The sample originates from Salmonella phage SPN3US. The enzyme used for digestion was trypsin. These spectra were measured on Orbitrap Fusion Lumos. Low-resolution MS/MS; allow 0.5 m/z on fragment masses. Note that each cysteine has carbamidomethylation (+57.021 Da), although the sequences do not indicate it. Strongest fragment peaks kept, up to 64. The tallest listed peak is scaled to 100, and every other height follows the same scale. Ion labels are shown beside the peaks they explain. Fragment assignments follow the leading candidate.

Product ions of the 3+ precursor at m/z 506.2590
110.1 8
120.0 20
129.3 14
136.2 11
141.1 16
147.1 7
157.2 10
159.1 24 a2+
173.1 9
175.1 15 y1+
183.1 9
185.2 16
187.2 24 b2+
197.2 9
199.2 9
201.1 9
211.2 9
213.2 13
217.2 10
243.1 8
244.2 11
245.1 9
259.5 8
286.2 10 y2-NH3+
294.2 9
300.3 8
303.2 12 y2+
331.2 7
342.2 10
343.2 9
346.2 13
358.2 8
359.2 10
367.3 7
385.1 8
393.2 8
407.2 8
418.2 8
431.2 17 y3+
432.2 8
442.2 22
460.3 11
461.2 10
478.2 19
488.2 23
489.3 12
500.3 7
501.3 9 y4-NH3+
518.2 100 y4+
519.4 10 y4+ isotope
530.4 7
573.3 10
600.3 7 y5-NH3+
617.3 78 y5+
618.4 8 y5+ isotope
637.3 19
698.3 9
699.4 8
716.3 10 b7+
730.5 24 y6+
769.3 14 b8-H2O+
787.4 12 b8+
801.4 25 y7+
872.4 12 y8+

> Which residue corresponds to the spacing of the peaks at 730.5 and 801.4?
Gap of 70.9 observed, consistent with residue mass 71.0 for alanine (A).

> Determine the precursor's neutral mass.
In daltons, 1515.755, from (m/z − 1.00728) × 3.

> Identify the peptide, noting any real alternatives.
GETDELAALVSQQR
Posterior probability: 0.99